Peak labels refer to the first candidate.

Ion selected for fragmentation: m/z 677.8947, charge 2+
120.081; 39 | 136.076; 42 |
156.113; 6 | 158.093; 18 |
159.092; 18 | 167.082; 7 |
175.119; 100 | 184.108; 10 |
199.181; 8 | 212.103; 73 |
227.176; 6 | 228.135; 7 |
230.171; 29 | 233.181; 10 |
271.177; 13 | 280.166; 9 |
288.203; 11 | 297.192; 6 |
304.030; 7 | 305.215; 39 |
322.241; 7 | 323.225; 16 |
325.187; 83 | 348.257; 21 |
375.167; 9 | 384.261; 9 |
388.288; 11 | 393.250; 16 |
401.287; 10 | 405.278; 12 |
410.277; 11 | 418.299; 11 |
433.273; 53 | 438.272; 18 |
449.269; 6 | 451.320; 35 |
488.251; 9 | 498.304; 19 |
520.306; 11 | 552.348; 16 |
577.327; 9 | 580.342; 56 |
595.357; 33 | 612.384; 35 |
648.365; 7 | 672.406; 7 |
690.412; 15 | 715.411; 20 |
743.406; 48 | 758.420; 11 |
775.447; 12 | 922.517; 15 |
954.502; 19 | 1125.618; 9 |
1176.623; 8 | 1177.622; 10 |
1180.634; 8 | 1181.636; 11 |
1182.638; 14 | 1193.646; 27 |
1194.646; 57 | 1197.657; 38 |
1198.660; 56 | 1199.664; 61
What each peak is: y1 at 175.119, int PNL at 325.187, int PN at 212.103, b2 at 580.342, b1 at 433.273, b3 at 743.406, imm. Y at 136.076, imm. F at 120.081, cleaved tag at 305.215, y5 at 612.384, y5-NH3 at 595.357, a3 at 715.411, b5 at 954.502, y4-NH3 at 498.304, y1-NH3 at 158.093, int PNLI at 438.272, a2 at 552.348, y7 at 922.517, y2-NH3 at 271.177, y6 at 775.447, a1 at 405.278, y6-NH3 at 758.420, y2 at 288.203, y3 at 401.287, int PN-CO at 184.108, int YPNL at 488.251, y3-NH3 at 384.261, int YPN at 375.167, int LI-CO at 199.181, int NL at 228.135, int LI at 227.176
Interpretation: [+304.2071]-QFYPNLIR
Confidence in the match: confident
PTMs: a TMTpro tag on the N-terminus; Chemical formula: C58[13C]7H100N14[15N]2O15; Share of listed intensity explained: 60%; Bond coverage: 6 of 7; Protein: Methanethiol oxidase (Selenbp1, Q8VIF7); Location: 412-419; Residues the ladder does not order: P4-N5

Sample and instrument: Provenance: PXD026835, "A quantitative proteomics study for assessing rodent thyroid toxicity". The origin of the sample is Rattus norvegicus. Sample details: strain: Wistar (RjHan:WI), male; material: liver; fraction: 1. Digest: trypsin. The fragmentation method was HCD, and the measurements were made on Q Exactive HF.